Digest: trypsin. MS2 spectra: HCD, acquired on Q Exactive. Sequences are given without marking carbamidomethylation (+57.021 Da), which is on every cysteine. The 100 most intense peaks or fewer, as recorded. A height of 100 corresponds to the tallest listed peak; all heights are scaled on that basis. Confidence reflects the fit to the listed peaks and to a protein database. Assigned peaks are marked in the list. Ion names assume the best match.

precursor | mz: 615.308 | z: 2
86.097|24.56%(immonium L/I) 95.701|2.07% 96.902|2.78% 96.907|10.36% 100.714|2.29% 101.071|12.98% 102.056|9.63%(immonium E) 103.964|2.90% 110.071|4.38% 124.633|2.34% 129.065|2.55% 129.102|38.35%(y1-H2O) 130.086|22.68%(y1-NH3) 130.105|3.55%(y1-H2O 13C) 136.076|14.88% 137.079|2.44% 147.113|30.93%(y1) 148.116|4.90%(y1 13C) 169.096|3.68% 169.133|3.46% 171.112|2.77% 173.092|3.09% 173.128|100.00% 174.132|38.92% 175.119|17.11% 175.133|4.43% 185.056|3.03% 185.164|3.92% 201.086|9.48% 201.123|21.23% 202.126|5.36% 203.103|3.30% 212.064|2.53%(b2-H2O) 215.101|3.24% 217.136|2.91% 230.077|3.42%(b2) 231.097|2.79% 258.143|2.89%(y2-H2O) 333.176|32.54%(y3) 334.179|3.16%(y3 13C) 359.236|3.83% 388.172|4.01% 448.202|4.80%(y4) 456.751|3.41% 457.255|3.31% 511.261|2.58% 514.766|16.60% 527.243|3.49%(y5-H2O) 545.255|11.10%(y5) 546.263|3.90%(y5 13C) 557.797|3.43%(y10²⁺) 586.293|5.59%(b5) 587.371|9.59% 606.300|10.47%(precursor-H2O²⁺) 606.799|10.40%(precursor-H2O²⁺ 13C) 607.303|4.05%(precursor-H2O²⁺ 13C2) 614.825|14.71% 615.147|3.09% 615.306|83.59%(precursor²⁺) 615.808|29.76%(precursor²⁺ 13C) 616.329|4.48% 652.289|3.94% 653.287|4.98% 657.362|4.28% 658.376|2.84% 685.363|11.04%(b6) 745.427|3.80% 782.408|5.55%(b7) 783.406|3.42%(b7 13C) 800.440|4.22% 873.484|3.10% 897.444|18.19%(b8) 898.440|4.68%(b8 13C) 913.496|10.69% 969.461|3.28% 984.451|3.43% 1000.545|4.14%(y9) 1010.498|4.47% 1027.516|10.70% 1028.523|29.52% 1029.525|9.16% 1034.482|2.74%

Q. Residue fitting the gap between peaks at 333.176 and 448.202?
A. Here the gap is 115.026, a match for asparagine (N) with deamidation with its residue mass of 115.027.

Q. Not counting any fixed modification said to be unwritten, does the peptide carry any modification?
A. Yes. To report: deamidation on N8.

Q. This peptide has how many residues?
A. Residues: 11.

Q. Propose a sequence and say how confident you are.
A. DNSLRVPN[Deamidated]GEK (almost certain)

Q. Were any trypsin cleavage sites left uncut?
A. Missed after R5; count 1.

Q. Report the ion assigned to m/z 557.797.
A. m/z 557.797 is labelled y10²⁺, which refers to the last 10 residues (NSLRVPNGEK), charge 2+.

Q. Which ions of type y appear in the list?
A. y1, y3, y4, y5, y9 and y10.